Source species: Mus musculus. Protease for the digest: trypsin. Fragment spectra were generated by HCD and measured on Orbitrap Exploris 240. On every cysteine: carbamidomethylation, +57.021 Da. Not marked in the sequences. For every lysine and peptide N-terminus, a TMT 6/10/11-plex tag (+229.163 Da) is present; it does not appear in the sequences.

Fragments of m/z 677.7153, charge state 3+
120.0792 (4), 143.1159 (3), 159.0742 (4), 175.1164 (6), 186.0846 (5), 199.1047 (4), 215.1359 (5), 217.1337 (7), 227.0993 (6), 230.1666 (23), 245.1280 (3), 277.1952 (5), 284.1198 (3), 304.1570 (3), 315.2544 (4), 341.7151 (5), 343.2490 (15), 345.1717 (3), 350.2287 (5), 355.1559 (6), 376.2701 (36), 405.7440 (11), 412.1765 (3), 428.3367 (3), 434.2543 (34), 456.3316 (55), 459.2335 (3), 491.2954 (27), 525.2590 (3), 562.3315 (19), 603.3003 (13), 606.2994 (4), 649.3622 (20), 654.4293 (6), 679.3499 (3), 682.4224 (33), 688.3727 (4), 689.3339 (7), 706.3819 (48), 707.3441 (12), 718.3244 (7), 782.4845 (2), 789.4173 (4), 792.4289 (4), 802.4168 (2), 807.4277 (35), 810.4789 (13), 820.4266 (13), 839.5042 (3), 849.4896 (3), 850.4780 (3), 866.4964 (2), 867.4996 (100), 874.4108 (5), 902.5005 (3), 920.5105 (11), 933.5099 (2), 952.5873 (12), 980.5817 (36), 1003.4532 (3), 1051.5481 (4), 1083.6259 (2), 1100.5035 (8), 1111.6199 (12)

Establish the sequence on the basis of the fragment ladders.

Neutral mass 2030.124 Da (precursor m/z 677.7153, 3+).

From the C-terminus, the y series, with water plus one proton (19.018) as its origin:
y1 376.2701: +357.2523 = K(+229.16)
y2 491.2954: +115.0253 = D
y3 562.3315: +71.0361 = A
y4 649.3622: +87.0307 = S
y5 706.3819: +57.0197 = G
y6 807.4277: +101.0458 = T
y7 920.5105: +113.0828 = L/I
y8 1051.5481: +131.0376 = M
Difference between MH+ and the last y ion: 979.58 = a stretch that the mass alone does not identify

b series read N-terminus first; origin at a proton (1.007):
b1 343.2490: +342.2417 = L/I with the terminal +229.16
b2 456.3316: +113.0826 = L/I
b4 682.4224: +226.0908 = possibly E + P (order not shown)
b5 810.4789: +128.0565 = Q
b6 867.4996: +57.0207 = G
b7 980.5817: +113.0821 = L/I
b8 1111.6199: +131.0382 = M

Partial sequence: LL(226.0908 Da)QGLMLTGSADK. L stands for leucine or isoleucine, which have the same mass.

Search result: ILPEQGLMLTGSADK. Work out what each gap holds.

Gap 226.0908 -> PE (226.095)
Calculated mass 2030.149 Da; observed 2030.124 Da.

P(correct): 99%
Explained peaks: {"376.2701": "y1", "491.2954": "y2", "562.3315": "y3", "649.3622": "y4", "706.3819": "y5", "807.4277": "y6", "920.5105": "y7", "1051.5481": "y8", "343.2490": "b1", "456.3316": "b2", "682.4224": "b4", "810.4789": "b5", "867.4996": "b6", "980.5817": "b7", "1111.6199": "b8", "688.3727": "y5-H2O", "789.4173": "y6-H2O", "902.5005": "y7-H2O", "849.4896": "b6-H2O", "850.4780": "b6-NH3", "315.2544": "a1", "428.3367": "a2", "654.4293": "a4", "782.4845": "a5", "839.5042": "a6", "952.5873": "a7", "1083.6259": "a8", "159.0742": "internal TG", "186.0846": "internal QG", "199.1047": "internal PE-CO", "215.1359": "internal LT", "217.1337": "internal LM-CO", "227.0993": "internal PE", "245.1280": "internal LM", "355.1559": "internal PEQ", "412.1765": "internal PEQG", "525.2590": "internal PEQGL", "230.1666": "tag ion"}